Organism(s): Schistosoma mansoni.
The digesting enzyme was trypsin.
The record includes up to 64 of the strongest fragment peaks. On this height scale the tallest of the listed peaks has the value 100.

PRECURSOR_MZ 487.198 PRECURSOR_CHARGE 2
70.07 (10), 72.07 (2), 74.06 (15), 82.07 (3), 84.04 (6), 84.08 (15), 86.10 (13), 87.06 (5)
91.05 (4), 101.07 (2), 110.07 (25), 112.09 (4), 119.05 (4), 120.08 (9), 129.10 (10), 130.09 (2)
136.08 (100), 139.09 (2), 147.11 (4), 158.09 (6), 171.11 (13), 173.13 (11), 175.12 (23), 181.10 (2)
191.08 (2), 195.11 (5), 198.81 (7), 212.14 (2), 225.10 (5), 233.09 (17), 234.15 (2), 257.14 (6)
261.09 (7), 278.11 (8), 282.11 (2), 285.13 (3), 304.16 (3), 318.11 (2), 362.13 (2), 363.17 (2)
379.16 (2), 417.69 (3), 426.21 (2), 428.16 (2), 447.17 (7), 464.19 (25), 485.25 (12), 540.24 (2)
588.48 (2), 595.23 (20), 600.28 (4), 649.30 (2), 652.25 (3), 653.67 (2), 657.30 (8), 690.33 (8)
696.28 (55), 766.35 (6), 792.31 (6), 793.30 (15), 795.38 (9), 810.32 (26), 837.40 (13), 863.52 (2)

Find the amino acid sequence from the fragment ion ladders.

Converting the precursor at m/z 487.198 (2+) to neutral mass gives 972.381 Da.

y ions, from the C-terminus, starting at water plus a proton (19.018):
y1 175.12: +156.10 = R
y2 304.16: +129.04 = E
y3 464.19: +160.03 = C(+57.02)
y4 595.23: +131.04 = M
y5 696.28: +101.05 = T
y6 810.32: +114.04 = N
Last y -> MH+ (whole peptide): 163.07 = Y

For the b series, read from the N-terminus and start from a proton (1.007):
b2 278.11: +277.10 = possibly N + Y (order not shown)
b3 379.16: +101.05 = T

Match = YNTMC[Carbamidomethyl]ER, mass (calc.) = 972.379 Da.

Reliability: 99%
Peak annotations:
- y1, 175.12
- y2, 304.16
- y3, 464.19
- y4, 595.23
- y5, 696.28
- y6, 810.32
- b2, 278.11
- b3, 379.16
- y1-NH3, 158.09
- y3-NH3, 447.17
- y6-H2O, 792.31
- y6-NH3, 793.30
- b2-NH3, 261.09
- b3-NH3, 362.13
- immonium T, 74.06
- immonium E-H2O, 84.04
- immonium N, 87.06
- immonium R-NH3, 112.09
- immonium Y, 136.08